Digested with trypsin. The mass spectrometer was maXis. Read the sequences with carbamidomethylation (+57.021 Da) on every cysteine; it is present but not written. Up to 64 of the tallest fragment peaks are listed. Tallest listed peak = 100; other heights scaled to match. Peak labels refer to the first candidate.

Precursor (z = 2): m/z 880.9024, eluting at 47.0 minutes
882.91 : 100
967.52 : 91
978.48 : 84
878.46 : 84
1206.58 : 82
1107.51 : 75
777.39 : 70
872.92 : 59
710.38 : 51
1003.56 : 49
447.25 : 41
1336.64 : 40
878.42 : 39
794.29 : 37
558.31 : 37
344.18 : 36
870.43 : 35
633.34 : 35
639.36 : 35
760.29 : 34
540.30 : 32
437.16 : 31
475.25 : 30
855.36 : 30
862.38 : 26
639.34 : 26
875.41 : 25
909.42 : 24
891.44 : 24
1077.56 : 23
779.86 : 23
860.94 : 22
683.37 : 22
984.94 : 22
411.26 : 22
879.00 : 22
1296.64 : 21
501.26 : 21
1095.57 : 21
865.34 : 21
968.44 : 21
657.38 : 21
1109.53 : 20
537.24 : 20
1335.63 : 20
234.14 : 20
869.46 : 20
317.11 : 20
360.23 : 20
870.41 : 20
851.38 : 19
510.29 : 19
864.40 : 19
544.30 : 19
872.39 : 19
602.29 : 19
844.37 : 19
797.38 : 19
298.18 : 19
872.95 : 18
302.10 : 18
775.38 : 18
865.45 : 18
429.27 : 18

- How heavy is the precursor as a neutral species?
  Computed: 1759.790 Da. Method: (m/z − 1.00728) × 2.

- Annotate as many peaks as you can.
  234.14: y2 +SK
510.29: y4 +YL
639.34: y5 +E
710.38: y6 +A
967.52: y9 +GSI
1095.57: y10 +Q
1296.64: y12 +NS
302.10: b3 +ADD
794.29: b7
475.25: y9-H2O++
1077.56: y10-H2O
872.39: parent-NH3++

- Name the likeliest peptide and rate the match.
  ADDYNSQGSIAEYLSK 0.99

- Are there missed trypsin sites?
  Missed sites: 0.

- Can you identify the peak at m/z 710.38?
  That's y6 at m/z 710.38, in other words the last 6 residues (AEYLSK), charge 1+.

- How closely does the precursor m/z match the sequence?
  The calculated m/z comes out at 880.9023, for an error of +0.1 ppm.